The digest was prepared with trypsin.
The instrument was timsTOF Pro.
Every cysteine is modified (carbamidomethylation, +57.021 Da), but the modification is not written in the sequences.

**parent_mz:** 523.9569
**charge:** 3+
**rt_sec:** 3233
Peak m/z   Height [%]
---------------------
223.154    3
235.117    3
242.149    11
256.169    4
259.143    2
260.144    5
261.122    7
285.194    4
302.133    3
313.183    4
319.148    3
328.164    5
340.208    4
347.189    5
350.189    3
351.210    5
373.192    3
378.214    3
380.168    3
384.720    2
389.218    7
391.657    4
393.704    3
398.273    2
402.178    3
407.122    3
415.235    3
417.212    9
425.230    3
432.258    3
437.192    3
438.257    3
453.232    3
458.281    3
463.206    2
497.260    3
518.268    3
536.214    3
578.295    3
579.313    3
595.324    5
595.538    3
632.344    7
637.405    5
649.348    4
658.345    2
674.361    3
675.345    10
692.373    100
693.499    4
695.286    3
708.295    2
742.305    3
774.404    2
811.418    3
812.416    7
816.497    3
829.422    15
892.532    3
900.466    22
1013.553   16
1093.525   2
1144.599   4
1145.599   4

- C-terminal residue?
  It is arginine (R).

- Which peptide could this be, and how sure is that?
  IAAGLMLAHPYGVTR
Est. probability: 99%
Other contenders: -

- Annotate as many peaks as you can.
  235.12 is internal-HP; 242.15 is internal-AGL; 256.17 is b3; 259.14 is y2-NH3; 261.12 is internal-PY; 285.19 is a4; 313.18 is b4; 373.19 is internal-AGLM; 415.24 is y4-NH3; 417.21 is internal-PYGV; 432.26 is y4; 578.30 is y5-NH3; 595.32 is y5; 649.35 is y12-NH3 2+; 674.36 is y6-H2O; 675.35 is y6-NH3; 692.37 is y6; 811.42 is y7-H2O; 812.42 is y7-NH3; 829.42 is y7; 900.47 is y8; 1013.55 is y9; 1144.60 is y10; 1145.60 is y10 iso1

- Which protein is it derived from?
  Alpha-amylase (A0A8C1WXR1, Cyprinus carpio), residues 376 to 390 (other genes whose proteins hold it: 1).

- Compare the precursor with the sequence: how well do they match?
  Expected m/z 523.9572; deviation -0.5 ppm.

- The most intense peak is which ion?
  Identity of m/z 692.373: y6 - the last 6 residues (PYGVTR), charge 1+.

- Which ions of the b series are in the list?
  b3 and b4.